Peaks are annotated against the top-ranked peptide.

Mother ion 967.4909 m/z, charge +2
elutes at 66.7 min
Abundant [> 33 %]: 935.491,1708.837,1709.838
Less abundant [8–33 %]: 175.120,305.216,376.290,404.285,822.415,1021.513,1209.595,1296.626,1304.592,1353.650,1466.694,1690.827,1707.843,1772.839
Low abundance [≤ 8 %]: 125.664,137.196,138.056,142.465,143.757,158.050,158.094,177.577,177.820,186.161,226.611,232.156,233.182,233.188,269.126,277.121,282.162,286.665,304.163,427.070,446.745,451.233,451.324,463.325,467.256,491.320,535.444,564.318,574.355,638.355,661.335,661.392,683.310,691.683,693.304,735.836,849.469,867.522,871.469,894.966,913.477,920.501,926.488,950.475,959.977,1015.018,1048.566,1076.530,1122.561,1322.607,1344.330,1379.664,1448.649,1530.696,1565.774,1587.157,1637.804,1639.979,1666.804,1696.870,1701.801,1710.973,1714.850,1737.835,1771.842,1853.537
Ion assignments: 158.094 y1-NH3 | 175.120 y1 | 304.163 y2 | 305.216 tag ion | 376.290 a1 | 404.285 b1 | 451.233 y3 | 463.325 a2 | 491.320 b2 | 564.318 y4 | 574.355 b3-CH4SO | 638.355 b3 | 661.335 y5-NH3 | 661.392 b4-CH4SO | 822.415 y7 | 849.469 b6-CH4SO | 920.501 b7-CH4SO | 935.491 parent-CH4SO^2 | 950.475 y8 | 1021.513 y9 | 1048.566 b8-CH4SO | 1122.561 y10 | 1209.595 y11 | 1296.626 y12 | 1379.664 y13-CH4SO | 1466.694 y14-CH4SO | 1530.696 y14
Proposed sequence: [TMTpro]-VSM[Oxidation]SSTAQGSNIFER
Reliability: 99%
Modified residues: a TMTpro tag on the N-terminus and oxidation on M3 | Chemical formula: C74[13C]7H133N21[15N]2O29S | Cleavages seen: 12 of 14 | Taxon: Mus musculus | Order taken from the database: G9-N11

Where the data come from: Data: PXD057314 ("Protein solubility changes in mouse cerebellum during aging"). The specimen is from Mus musculus. The study examines how protein solubility in mouse cerebellum changes with age, profiling soluble and insoluble (insolubilome) tissue fractions. Samples were pooled in one 18-plex TMT set, and each run is one basic pH reverse phase fraction of that pooled mix. Proteolysis: trypsin. Instrument and fragmentation method: Orbitrap Exploris 480, HCD.